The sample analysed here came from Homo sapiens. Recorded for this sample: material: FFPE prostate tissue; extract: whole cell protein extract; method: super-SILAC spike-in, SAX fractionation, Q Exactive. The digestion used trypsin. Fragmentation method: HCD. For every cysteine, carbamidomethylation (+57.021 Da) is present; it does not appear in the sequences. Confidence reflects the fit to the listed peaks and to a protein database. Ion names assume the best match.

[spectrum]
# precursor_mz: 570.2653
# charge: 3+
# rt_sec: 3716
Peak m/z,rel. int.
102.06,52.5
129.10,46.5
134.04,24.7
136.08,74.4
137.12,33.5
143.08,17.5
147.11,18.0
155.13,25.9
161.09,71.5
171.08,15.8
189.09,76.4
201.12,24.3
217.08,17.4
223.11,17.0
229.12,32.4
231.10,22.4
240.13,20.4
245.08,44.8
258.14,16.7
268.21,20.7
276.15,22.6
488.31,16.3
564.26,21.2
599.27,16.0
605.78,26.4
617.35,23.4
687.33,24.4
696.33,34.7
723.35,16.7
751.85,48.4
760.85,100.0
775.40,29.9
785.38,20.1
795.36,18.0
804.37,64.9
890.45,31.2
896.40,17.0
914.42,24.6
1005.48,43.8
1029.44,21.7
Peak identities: 147.11 = y1, 276.15 = y2, 488.31 = y4, 617.35 = y5, 890.45 = y8, 1005.48 = y9, 696.33 = y12++, 760.85 = y13++, 804.37 = y14++, 189.09 = b2, 129.10 = y1-H2O, 258.14 = y2-H2O, 687.33 = y12-H2O++, 751.85 = y13-H2O++, 795.36 = y14-H2O++, 171.08 = b2-H2O, 161.09 = a2, 564.26 = precursor-H2O+++, 201.12 = int VE-CO, 217.08 = int SE, 229.12 = int VE, 102.06 = imm E
Possible peptides:
- TSEEEKN(deam)GSEELVEK (confident)
Calculated mass: 1707.7687 Da
Precursor mass error: +3.2 ppm
Cleavages seen: 9 of 14
Protein's organism: Homo sapiens
Neutral mass: 1707.774 Da
Residues the ladder does not order: E4-K6, G8-E10, L12-V13